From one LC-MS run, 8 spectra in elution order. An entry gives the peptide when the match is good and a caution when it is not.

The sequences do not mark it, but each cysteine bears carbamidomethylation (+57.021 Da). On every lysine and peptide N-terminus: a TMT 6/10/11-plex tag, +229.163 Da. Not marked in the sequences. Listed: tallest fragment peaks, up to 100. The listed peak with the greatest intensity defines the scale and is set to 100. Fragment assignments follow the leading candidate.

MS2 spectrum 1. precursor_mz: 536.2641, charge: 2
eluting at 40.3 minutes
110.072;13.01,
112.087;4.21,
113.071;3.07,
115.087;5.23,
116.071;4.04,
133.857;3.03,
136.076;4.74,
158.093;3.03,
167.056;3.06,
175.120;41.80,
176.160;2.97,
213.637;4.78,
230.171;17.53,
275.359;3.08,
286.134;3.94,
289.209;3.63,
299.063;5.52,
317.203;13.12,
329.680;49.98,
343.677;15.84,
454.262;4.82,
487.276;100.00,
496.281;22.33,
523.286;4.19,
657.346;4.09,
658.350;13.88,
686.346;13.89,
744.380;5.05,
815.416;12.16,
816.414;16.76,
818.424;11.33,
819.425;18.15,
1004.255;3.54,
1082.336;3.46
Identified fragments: -
Ranked matches: unidentified

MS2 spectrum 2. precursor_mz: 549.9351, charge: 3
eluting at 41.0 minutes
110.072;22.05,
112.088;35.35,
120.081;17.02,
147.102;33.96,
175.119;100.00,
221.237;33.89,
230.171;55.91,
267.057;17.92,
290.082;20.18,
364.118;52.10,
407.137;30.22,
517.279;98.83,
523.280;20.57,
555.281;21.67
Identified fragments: -
Ranked matches: no reliable match

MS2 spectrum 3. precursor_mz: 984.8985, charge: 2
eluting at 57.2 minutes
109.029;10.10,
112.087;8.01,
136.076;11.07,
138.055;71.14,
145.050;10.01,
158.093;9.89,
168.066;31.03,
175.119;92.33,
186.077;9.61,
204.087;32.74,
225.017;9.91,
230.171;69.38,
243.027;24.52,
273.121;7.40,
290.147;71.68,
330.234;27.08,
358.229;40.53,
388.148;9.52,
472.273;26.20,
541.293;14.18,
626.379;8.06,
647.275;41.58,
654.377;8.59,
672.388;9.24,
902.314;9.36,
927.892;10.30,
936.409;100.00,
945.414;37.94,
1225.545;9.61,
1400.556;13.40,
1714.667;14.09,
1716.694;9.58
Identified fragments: -
Ranked matches: unknown

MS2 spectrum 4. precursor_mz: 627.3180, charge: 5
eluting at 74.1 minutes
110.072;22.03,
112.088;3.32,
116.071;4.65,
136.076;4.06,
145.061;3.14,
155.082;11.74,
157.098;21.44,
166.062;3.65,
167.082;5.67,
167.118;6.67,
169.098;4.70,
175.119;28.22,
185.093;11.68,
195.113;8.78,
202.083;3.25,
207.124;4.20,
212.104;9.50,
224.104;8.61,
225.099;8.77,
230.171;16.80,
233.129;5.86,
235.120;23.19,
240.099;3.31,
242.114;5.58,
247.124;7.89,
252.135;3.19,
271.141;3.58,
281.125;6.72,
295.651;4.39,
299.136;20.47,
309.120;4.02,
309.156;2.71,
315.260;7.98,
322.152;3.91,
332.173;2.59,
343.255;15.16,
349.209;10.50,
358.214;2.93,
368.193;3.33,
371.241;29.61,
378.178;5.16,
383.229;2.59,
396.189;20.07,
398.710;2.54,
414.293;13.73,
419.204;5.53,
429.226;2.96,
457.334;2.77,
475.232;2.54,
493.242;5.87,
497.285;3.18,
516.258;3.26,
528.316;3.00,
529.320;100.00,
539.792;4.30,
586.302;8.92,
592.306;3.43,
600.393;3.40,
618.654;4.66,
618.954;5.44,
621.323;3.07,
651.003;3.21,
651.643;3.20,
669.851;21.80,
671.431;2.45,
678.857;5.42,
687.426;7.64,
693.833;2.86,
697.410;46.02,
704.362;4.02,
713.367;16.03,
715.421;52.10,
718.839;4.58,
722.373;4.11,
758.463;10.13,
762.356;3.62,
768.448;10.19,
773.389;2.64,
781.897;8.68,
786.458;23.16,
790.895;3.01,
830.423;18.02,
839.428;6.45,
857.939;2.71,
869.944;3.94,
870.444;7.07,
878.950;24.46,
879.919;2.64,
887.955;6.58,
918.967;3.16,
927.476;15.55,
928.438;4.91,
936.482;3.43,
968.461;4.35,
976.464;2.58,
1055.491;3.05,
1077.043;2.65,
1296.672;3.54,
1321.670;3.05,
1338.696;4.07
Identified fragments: y1 +R at 175.119; y3 +PV at 371.241; y13++ at 718.839; y14++ +S at 762.356; y18++ at 976.464; b1 +L at 343.255; b2 +A at 414.293; b3 +D at 529.320; b5 +VS at 715.421; b6 +A at 786.458; y5-H3PO4 at 497.285; y11-H3PO4++ at 539.792; y12-H3PO4++ at 621.323; y13-H3PO4 at 1338.696; y13-H3PO4++ at 669.851; y14-H3PO4++ at 713.367; y15-H3PO4++ at 781.897; y16-H3PO4++ at 830.423; y17-H3PO4++ at 878.950; y18-H3PO4++ at 927.476; b5-H2O at 697.410; b6-H2O at 768.448; a1 at 315.260; a5 at 687.426; a6 at 758.463; int(SG) at 145.061; int(GP) at 155.082; int(PS-CO) at 157.098; int(PS-H2O) at 167.082; int(PP-CO) at 167.118; int(AP) at 169.098; int(PS) at 185.093; int(PP) at 195.113; int(SGG) at 202.083; int(PH-CO) at 207.124; int(GGP) at 212.104; int(PSG-H2O) at 224.104; int(HS) at 225.099; int(PH) at 235.120; int(PSG) at 242.114; int(GPP) at 252.135; int(PSGG) at 299.136; int(GGPP) at 309.156; int(PHS) at 322.152; int(PPH) at 332.173; int(PSGGP) at 396.189; int(PPHS) at 419.204; int(PPPH) at 429.226; int(PSGGPP) at 493.242; int(PPPHS) at 516.258; immonium H at 110.072; immonium R-NH3 at 112.088; immonium Y at 136.076; tag ion at 230.171
Ranked matches:
  LADVSAPSGGPPPPHSPYSGPPSRGS[+79.9663]PVR, probability 0.90
  LADVSAPSGGPPPPHSPYSGPPS[+79.9663]RGSPVR, probability 0.05
  LADVSAPSGGPPPPHSPYS[+79.9663]GPPSRGSPVR, probability 0.05
Same sequence; the site is what is uncertain.
Explained intensity: 79%

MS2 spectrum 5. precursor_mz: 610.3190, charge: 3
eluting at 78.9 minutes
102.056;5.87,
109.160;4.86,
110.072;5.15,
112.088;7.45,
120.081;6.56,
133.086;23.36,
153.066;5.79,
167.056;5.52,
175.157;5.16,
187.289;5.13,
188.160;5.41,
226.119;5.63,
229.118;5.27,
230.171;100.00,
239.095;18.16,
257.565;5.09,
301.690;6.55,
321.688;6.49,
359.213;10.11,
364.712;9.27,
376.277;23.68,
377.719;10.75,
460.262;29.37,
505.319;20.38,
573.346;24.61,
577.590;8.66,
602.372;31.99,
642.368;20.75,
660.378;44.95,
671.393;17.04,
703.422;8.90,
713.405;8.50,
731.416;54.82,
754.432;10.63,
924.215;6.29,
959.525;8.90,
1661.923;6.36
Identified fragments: y1 +K at 376.277; y3 +EP at 602.372; y3++ at 301.690; y4 +E at 731.416; b1 +E at 359.213; b5-H3PO4 at 713.405; immonium E at 102.056; tag ion at 230.171
Ranked matches:
  EVS[+79.9663]VSSVTEEPK, probability 0.20
  EVSVS[+79.9663]SVTEEPK, probability 0.15
  EVSVSS[+79.9663]VTEEPK, probability 0.05
Same sequence; the site is what is uncertain.

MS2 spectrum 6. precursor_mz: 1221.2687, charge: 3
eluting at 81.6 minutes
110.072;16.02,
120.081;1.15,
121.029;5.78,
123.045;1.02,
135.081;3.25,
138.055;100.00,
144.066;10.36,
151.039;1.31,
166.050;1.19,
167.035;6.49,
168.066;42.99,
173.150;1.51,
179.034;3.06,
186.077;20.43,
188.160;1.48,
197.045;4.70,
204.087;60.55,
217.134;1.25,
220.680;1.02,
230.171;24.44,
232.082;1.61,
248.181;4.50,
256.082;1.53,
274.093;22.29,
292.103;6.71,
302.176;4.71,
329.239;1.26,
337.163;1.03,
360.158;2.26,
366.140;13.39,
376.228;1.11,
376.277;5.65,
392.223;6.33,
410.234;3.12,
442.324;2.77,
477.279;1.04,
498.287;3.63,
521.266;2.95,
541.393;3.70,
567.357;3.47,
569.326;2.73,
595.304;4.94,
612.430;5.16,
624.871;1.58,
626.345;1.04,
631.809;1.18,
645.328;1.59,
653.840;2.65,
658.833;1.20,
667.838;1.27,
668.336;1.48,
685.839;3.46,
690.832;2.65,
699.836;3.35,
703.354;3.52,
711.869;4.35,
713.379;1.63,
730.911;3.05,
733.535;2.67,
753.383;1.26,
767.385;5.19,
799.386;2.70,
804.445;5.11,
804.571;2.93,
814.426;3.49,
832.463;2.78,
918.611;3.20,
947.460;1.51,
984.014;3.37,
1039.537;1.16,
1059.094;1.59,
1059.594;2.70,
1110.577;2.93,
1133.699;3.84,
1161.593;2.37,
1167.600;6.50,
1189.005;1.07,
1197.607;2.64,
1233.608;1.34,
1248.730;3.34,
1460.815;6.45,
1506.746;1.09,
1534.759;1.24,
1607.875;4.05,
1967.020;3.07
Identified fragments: y1 +K at 376.277; y2 +K at 733.535; y3 +A at 804.571; y4 +N at 918.611; y6 +SQ at 1133.699; y6++ at 567.357; y7 +D at 1248.730; y7++ at 624.871; y9 +PD at 1460.815; y9++ at 730.911; y10 +F at 1607.875; y10++ at 804.445; y13 +PFD at 1967.020; y13++ at 984.014; y14-NH3++ at 1039.537; b3-CH4SO at 498.287; b4-CH4SO at 569.326; b5-CH4SO at 626.345; b12-H3PO4++ at 699.836; b14-H3PO4++ at 799.386; immonium H at 110.072; immonium F at 120.081; tag ion at 230.171
Ranked matches:
  M[+15.9949]GQAGS[+79.9663]TISNSHAQPFDFPDDSQNAKK, probability 0.40
  M[+15.9949]GQAGST[+79.9663]ISNSHAQPFDFPDDSQNAKK, probability 0.25
  M[+15.9949]GQAGSTIS[+79.9663]NSHAQPFDFPDDSQNAKK, probability 0.10
  M[+15.9949]GQAGSTISNS[+79.9663]HAQPFDFPDDSQNAKK, probability 0.10
Same sequence; the site is what is uncertain.

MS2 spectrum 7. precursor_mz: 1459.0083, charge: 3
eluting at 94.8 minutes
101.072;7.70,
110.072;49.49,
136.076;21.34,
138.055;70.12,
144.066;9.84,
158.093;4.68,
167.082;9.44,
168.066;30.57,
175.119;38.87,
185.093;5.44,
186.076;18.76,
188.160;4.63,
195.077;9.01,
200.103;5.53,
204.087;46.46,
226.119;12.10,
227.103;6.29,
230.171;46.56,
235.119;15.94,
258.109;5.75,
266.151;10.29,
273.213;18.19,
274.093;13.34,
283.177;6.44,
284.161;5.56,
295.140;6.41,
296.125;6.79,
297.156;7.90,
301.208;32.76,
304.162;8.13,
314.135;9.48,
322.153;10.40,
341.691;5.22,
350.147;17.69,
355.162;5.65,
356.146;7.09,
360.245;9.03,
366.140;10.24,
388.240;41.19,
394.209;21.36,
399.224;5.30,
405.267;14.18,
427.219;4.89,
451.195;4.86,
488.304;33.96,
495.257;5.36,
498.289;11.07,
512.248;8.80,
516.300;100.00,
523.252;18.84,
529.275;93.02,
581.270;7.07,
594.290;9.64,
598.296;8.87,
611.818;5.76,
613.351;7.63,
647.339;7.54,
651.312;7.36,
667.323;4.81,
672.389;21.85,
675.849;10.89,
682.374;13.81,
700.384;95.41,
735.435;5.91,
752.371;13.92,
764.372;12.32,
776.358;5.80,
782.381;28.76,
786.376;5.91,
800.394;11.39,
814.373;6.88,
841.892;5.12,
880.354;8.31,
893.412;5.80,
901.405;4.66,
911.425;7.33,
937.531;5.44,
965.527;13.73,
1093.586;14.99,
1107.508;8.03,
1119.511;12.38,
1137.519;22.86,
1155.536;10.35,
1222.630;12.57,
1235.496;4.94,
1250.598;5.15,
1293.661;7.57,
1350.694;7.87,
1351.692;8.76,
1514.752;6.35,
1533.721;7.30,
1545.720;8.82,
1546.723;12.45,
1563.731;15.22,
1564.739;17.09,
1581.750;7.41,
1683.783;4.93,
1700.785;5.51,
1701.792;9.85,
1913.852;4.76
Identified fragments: y1 +R at 175.119; y2 +E at 304.162; y4 +PQ at 529.275; y7 +PSS[+79.9663] at 880.354; y10 +PEE at 1235.496; b1 +A at 301.208; b2 +S at 388.240; b3 +Q at 516.300; b4 +P at 613.351; b5 +S at 700.384; b8 +PPA at 965.527; b9 +Q at 1093.586; b10 +E at 1222.630; b11 +A at 1293.661; b12 +G at 1350.694; y1-NH3 at 158.093; y4-NH3 at 512.248; y5-H3PO4 at 598.296; y7-H3PO4 at 782.381; y8-H3PO4 at 911.425; y10-H3PO4 at 1137.519; y11-H3PO4 at 1250.598; y14-H3PO4 at 1563.731; y15-H3PO4 at 1700.785; b3-H2O at 498.289; b5-H2O at 682.374; a1 at 273.213; a2 at 360.245; a3 at 488.304; a5 at 672.389; a8 at 937.531; int(PS-H2O) at 167.082; int(PS) at 185.093; int(AQ) at 200.103; int(QP) at 226.119; int(PE) at 227.103; int(HP) at 235.119; int(QE) at 258.109; int(PPA) at 266.151; int(TPD-H2O) at 296.125; int(PAQ) at 297.156; int(TPD) at 314.135; int(HPS) at 322.153; int(PDH) at 350.147; int(PQE) at 355.162; int(PEE) at 356.146; int(PPAQ) at 394.209; int(PSEL) at 427.219; int(TPDH) at 451.195; int(PPAQE) at 523.252; int(PPAQEA) at 594.290; immonium Q at 101.072; immonium H at 110.072; immonium Y at 136.076; tag ion at 230.171; b12 isotope at 1351.692; y14-H3PO4 isotope at 1564.739; y15-H3PO4 isotope at 1701.792
Ranked matches:
  ASQPSPPAQEAGYSTLAQSYTPDHPSELPEEPSS[+79.9663]PQER, probability 0.95
Explained intensity: 70%

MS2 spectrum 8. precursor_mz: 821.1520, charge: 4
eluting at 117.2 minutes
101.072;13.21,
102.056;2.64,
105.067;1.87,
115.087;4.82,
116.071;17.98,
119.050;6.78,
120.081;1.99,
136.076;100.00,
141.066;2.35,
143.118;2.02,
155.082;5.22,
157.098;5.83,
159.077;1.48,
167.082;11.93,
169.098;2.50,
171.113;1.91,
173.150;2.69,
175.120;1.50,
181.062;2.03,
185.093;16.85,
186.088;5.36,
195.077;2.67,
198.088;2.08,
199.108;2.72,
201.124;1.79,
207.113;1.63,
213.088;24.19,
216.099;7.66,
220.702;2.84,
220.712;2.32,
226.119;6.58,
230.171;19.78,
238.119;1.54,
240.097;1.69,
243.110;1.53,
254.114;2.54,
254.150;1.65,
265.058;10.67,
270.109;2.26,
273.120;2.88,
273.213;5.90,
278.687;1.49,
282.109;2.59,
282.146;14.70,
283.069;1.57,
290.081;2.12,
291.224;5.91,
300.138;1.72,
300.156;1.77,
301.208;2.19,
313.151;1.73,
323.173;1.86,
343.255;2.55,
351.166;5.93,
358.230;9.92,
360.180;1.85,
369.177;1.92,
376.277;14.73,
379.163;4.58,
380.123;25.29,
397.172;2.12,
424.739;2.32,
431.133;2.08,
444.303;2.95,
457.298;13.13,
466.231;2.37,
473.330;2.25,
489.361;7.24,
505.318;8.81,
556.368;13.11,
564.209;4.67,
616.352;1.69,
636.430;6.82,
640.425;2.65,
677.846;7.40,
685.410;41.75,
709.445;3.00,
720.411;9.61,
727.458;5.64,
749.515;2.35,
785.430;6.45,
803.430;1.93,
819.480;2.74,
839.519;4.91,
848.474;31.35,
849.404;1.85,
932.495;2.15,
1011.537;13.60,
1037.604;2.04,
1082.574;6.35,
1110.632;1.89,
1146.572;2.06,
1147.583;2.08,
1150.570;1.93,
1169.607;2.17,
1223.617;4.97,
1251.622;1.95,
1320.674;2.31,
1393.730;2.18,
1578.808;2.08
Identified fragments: y1 +P at 116.071; y2 +S[+79.9663] at 283.069; y3 +P at 380.123; y5 +PS at 564.209; b1 +Q at 358.230; b2 +V at 457.298; b3 +V at 556.368; b4 +E at 685.410; b5 +Y at 848.474; b6 +Y at 1011.537; b7 +A at 1082.574; b8 +S at 1169.607; y2-H3PO4 at 185.093; y2-H2O at 265.058; y3-H3PO4 at 282.146; y4-H3PO4 at 369.177; y5-H3PO4 at 466.231; int(AS-H2O) at 141.066; int(GI-CO) at 143.118; int(PG) at 155.082; int(AS) at 159.077; int(AP) at 169.098; int(GI) at 171.113; int(QG) at 186.088; int(SQ-H2O) at 198.088; int(TP) at 199.108; int(IS) at 201.124; int(SQ) at 216.099; int(PGA) at 226.119; int(SQG) at 273.120; int(PAM) at 300.138; int(SPGA) at 313.151; int(PGAP) at 323.173; immonium Q at 101.072; immonium E at 102.056; immonium Y at 136.076; tag ion at 230.171
Ranked matches:
  QVVEYYASQGISPGAPRPSTPAMTPSPS[+79.9663]P, probability 0.90
Explained intensity: 63%

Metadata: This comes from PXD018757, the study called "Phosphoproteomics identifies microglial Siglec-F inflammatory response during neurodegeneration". Sample origin: Mus musculus. Sample details: method: TMT labelled, phosphopeptide enrichment, LC-MS/MS. Cleaved with trypsin. Precursors were fragmented using HCD.